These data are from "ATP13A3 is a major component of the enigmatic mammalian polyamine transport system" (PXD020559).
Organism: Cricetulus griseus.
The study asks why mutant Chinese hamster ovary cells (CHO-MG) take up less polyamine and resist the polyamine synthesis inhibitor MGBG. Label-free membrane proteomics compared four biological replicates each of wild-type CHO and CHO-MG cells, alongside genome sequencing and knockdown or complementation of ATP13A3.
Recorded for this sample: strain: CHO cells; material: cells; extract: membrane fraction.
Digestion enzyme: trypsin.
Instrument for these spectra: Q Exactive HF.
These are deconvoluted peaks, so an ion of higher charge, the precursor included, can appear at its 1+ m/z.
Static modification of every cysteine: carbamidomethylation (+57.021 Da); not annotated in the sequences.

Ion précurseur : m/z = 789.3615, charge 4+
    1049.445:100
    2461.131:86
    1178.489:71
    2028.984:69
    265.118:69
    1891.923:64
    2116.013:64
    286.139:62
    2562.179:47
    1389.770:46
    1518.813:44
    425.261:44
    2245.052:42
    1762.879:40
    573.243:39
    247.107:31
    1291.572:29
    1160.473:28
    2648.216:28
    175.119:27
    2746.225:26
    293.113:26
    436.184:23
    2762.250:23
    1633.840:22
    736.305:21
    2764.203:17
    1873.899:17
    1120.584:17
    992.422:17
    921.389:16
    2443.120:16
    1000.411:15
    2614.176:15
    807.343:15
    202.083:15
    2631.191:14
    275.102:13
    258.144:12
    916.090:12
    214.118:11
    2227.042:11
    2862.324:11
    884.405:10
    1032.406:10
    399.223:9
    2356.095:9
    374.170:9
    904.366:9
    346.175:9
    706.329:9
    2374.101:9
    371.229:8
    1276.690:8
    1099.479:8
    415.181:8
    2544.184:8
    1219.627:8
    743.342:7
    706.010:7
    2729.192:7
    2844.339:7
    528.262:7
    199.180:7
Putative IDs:
1) EYVNSTSEESHEEDEIRPVQQQDLHR (99%)
Precursor mass error: -2.1 ppm; Matched intensity: 56%; Backbone bonds with an ion: 16 of 25; Residues the ladder does not order: E1-Y2, V3-S5, P18-D23, L24-H25
Identified fragments:
y20	2461.131
y16	2028.984
a2	265.118
y15	1891.923
y17	2116.013
y21	2562.179
y11	1389.770
y12	1518.813
y3	425.261
y18	2245.052
y14	1762.879
y1	175.119
y23-NH3	2746.225
b2	293.113
y13	1633.840
y15-H2O	1873.899
y9	1120.584
y20-H2O	2443.120
internal-NS	202.083
y22-H2O	2631.191
b2-H2O	275.102
internal-VN	214.118
y18-H2O	2227.042
y24	2862.324
y19-H2O	2356.095
b3-H2O	374.170
y19	2374.101
y10	1276.690
y21-H2O	2544.184
y17^3+	706.010